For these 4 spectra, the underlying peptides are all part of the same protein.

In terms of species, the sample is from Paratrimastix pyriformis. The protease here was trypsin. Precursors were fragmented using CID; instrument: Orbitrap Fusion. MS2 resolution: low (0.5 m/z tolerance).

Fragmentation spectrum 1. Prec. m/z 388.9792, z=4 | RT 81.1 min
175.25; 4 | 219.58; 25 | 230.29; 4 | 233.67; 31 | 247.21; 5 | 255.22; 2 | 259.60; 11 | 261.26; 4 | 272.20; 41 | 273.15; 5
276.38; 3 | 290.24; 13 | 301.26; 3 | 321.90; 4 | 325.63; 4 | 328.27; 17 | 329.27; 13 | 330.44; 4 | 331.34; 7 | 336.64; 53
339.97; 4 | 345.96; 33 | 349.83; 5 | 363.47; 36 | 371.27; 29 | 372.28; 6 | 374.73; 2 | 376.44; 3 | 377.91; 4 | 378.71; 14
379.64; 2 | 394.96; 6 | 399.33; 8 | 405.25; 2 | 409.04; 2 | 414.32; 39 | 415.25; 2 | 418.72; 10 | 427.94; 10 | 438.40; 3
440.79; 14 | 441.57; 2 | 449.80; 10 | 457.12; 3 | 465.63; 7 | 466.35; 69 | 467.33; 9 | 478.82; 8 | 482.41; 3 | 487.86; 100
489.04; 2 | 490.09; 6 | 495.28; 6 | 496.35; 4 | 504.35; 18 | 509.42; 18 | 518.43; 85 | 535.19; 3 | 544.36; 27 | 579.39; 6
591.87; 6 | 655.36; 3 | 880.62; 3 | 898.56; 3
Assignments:
y1+: 175.25
y2+: 272.20
y3+: 371.27
y4++: 259.60
y5+: 655.36
y5++: 328.27
y6++: 378.71
y7++: 414.32
y8++: 487.86
y9++: 544.36
y9+++: 363.47
b2+: 466.35
b2++: 233.67
b3+: 579.39
b3++: 290.24
b5++: 399.33
b6+: 898.56
b6++: 449.80
b7+++: 345.96
b8++: 591.87
b9+++: 427.94
y2-NH3+: 255.22
y8-H2O++: 478.82
b6-H2O++: 440.79
b7-H2O++: 509.42
a1+: 301.26
a2+: 438.40
y4+ or b7++: 518.43
y3+ M+1: 372.28
b2+ M+1: 467.33
Plausible peptides:
1. (tmt)-VHLFATHFVPR 99%

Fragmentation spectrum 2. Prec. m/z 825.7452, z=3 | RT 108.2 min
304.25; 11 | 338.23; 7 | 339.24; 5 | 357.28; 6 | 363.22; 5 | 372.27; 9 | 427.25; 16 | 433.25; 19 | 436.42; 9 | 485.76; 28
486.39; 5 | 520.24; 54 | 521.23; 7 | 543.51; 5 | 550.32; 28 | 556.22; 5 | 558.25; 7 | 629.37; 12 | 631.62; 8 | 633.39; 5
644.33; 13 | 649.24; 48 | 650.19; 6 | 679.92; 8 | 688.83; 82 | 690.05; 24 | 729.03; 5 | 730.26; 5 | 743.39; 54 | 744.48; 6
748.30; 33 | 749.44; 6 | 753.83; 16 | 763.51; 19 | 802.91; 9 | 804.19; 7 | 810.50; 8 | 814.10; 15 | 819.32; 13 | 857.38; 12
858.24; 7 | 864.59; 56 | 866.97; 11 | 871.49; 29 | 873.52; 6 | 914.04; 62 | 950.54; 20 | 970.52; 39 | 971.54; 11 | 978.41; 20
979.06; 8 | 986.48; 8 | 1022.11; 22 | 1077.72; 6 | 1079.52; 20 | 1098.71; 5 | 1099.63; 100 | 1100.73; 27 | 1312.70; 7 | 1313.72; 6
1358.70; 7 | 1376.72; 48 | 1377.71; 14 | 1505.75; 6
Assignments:
y2+: 304.25
y3+: 433.25
y4+: 520.24
y5+: 649.24
y6+: 748.30
y7+: 819.32
y8+: 950.54
y9+: 1079.52
y12+: 1376.72
y12++: 688.83
y13+: 1505.75
y13++: 753.83
y14++: 802.91
y15++: 866.97
b3+: 543.51
b4+: 644.33
b5+: 743.39
b5++: 372.27
b6+: 871.49
b6++: 436.42
b7+: 970.52
b7++: 485.76
b8+: 1099.63
b8++: 550.32
b12++: 763.51
b14++: 864.59
b15++: 914.04
b16++: 978.41
b17++: 1022.11
y12-H2O+: 1358.70
y12-H2O++: 679.92
b10-H2O++: 633.39
b18-H2O++: 1077.72
y4+ M+1: 521.23
y5+ M+1: 650.19
y6+ M+1: 749.44
b7+ M+1: 971.54
b8+ M+1: 1100.73
y12+ M+1: 1377.71
Plausible peptides:
1. (tmt)-QANTVQVEPSLEMAVESEER 99%

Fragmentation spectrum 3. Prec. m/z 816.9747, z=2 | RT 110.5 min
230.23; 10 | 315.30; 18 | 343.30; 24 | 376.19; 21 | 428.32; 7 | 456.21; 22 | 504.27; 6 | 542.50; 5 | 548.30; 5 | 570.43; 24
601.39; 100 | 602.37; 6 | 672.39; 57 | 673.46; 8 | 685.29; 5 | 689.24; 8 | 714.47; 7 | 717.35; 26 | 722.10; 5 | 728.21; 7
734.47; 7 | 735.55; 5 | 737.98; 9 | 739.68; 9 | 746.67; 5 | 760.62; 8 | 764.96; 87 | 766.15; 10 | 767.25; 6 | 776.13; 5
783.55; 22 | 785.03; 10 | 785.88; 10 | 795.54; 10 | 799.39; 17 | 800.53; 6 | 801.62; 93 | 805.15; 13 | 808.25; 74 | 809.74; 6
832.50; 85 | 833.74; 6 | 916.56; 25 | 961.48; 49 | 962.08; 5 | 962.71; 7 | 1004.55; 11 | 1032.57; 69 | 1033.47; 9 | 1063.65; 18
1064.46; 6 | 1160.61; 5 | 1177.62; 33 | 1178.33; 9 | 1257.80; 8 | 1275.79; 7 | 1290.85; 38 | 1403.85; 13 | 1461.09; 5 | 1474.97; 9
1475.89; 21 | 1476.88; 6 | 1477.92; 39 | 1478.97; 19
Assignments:
y1+: 376.19
y2+: 504.27
y3+: 601.39
y4+: 672.39
y5+: 801.62
y6+: 916.56
y7+: 1063.65
y8+: 1177.62
y9+: 1290.85
b1+: 343.30
b2+: 456.21
b3+: 570.43
b4+: 717.35
b5+: 832.50
b6+: 961.48
b7+: 1032.57
b9+: 1257.80
y5-H2O+: 783.55
y8-NH3+: 1160.61
a1+: 315.30
a2+: 428.32
a3+: 542.50
a7+: 1004.55
parent-H2O++: 808.25
y3+ M+1: 602.37
y4+ M+1: 673.46
b7+ M+1: 1033.47
y7+ M+1: 1064.46
Plausible peptides:
1. (tmt)-LLNFDEAPQK(tmt) 99%

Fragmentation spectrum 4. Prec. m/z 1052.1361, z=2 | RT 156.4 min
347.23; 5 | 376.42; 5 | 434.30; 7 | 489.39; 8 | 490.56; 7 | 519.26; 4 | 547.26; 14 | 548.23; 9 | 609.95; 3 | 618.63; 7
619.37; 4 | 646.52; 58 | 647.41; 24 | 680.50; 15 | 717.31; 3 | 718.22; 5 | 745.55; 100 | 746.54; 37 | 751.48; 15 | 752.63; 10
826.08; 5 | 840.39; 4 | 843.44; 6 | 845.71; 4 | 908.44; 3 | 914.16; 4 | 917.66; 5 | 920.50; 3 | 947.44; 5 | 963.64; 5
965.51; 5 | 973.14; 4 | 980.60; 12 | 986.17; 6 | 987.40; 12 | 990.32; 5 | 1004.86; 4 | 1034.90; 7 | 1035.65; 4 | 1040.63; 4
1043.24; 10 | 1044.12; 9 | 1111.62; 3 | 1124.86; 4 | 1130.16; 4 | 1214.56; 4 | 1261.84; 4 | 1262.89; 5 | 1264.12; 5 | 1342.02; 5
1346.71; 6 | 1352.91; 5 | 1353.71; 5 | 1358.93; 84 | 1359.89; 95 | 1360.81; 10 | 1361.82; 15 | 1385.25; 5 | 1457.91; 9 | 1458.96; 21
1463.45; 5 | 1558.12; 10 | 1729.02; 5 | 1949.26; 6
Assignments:
y1+: 376.42
y2+: 489.39
y4+: 751.48
y7+: 980.60
y10+: 1261.84
y11+: 1358.93
y12+: 1457.91
b2+: 434.30
b3+: 547.26
b4+: 646.52
b5+: 745.55
b12+: 1352.91
y7-NH3+: 963.64
a3+: 519.26
parent-H2O++: 1043.24
b4+ M+1: 647.41
b5+ M+1: 746.54
Plausible peptides:
1. (tmt)-GFLVVPPLAGGDYVLK(tmt) 99%

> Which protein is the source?
Actin-binding protein F (PAPYR_115, A0ABQ8UXR4).